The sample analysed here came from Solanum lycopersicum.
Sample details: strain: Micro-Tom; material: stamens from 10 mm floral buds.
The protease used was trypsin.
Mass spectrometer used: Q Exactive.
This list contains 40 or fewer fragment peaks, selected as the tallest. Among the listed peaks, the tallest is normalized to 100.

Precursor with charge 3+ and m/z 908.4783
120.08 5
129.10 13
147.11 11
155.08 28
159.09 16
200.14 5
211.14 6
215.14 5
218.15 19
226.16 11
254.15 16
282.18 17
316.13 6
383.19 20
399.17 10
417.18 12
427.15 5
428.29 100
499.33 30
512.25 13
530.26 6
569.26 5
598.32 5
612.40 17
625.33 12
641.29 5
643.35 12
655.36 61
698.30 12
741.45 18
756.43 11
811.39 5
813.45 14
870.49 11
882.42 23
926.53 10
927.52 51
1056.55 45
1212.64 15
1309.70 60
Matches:
* WETLLLGLGASGSEPGVEGEEIAPLAK, confident
Modifications: none | Monoisotopic mass: 2722.4065 Da | Precursor error: +2.4 ppm | Bond coverage: 18 of 26 | Protein match: Starch synthase, chloroplastic/amyloplastic (A0A3Q7IRF5) | Organism: Solanum lycopersicum | Observed mass: 2722.413 Da
Peaks accounted for:
- y1-H2O, 129.10
- y1, 147.11
- PG internal, 155.08
- imm. W, 159.09
- y2-H2O, 200.14
- PL internal, 211.14
- TL internal, 215.14
- y2, 218.15
- PGV internal, 254.15
- IAP internal, 282.18
- b2, 316.13
- EPGV internal, 383.19
- b3-H2O, 399.17
- b3, 417.18
- y4, 428.29
- y5, 499.33
- b4-H2O, 512.25
- b4, 530.26
- y12-NH3++, 598.32
- y6, 612.40
- b5-H2O, 625.33
- b5, 643.35
- y13++, 655.36
- y7, 741.45
- b6, 756.43
- b7, 813.45
- y8, 870.49
- b8, 926.53
- y9, 927.52
- y10, 1056.55
- y12, 1212.64
- y13, 1309.70